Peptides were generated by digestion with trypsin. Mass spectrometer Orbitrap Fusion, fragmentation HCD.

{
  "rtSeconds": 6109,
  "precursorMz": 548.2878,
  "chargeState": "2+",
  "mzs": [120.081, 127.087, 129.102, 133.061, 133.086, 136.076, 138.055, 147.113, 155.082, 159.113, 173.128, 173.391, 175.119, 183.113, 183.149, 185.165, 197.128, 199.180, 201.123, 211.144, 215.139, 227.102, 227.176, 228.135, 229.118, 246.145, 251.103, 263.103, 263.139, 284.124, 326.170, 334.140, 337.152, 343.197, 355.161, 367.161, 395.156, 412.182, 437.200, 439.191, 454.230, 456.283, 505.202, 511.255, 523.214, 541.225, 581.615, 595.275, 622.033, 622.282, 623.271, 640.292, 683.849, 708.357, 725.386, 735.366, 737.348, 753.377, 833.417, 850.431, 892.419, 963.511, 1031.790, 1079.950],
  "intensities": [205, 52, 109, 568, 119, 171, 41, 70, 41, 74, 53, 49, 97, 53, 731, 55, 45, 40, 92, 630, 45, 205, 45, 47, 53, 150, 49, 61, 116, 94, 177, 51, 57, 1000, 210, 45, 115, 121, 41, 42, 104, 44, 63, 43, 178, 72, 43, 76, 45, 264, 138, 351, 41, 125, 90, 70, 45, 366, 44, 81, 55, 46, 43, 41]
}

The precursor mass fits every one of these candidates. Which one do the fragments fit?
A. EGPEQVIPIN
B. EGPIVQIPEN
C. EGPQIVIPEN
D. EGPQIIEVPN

Option A, EGPEQVIPIN.

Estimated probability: 99%
Interpreted peaks: {"127.087": "int GP-CO", "133.061": "y1", "155.082": "int GP", "183.149": "int IP-CO", "211.144": "int IP", "227.102": "int PE", "228.135": "y2-H2O", "229.118": "y2-NH3", "246.145": "y2", "284.124": "b3", "326.170": "y3-NH3", "337.152": "int PEQ-H2O", "343.197": "y3", "355.161": "int PEQ", "395.156": "b4-H2O", "412.182": "int GPEQ", "454.230": "int PEQV", "456.283": "y4", "523.214": "b5-H2O", "541.225": "b5", "622.282": "b6-H2O", "623.271": "b6-NH3", "640.292": "b6", "725.386": "a7", "735.366": "b7-H2O", "753.377": "b7", "850.431": "b8", "963.511": "b9"}